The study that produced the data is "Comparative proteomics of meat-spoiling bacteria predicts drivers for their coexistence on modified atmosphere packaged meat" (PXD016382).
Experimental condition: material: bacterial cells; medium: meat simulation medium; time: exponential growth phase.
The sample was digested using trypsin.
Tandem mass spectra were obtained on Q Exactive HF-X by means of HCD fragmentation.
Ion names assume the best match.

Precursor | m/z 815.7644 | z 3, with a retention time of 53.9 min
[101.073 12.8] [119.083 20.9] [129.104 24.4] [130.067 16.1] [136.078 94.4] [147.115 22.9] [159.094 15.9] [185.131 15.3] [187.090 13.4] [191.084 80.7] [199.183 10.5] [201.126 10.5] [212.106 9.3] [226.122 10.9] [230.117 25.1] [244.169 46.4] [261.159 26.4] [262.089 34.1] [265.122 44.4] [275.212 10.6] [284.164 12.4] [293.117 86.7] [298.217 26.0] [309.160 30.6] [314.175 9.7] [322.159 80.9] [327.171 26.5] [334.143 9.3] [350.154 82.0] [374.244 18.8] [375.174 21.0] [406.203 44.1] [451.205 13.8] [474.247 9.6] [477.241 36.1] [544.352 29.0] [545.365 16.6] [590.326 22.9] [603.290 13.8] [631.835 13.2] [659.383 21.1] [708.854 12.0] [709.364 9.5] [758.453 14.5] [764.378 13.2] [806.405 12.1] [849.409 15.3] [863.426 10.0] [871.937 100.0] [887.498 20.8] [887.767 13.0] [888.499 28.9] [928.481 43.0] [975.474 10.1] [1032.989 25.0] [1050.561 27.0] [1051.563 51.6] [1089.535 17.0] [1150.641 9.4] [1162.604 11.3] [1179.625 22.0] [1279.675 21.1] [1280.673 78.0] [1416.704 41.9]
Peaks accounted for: 147.115 (y1) | 275.212 (y2) | 849.409 (y7) | 1416.704 (y12) | 708.854 (y12²⁺) | 871.937 (y15²⁺) | 928.481 (y16²⁺) | 293.117 (b2) | 406.203 (b3) | 477.241 (b4) | 590.326 (b5) | 129.104 (y1-H2O) | 764.378 (y13-NH3²⁺) | 863.426 (y15-NH3²⁺) | 265.122 (a2) | 298.217 (int. LAI) | 309.160 (int. PTQ-H2O) | 314.175 (int. ELA) | 327.171 (int. PTQ) | 101.073 (immonium Q) | 136.078 (immonium Y)
Sequence: YELAIIPTQPEEVISENEDKK (prob. 0.90)
Mods: none; Elemental formula: C108H173N25O39; Error: +16.0 ppm; Protein: Transglycosylase domain-containing protein (RAK27_06790, A0AAW9JXX1); Protein positions: 205-225; Species: Carnobacterium maltaromaticum; Measured neutral mass: 2444.271 Da; Residues whose order the peaks leave open: Y1-E2, P7-Q9, P10-I14, S15-D19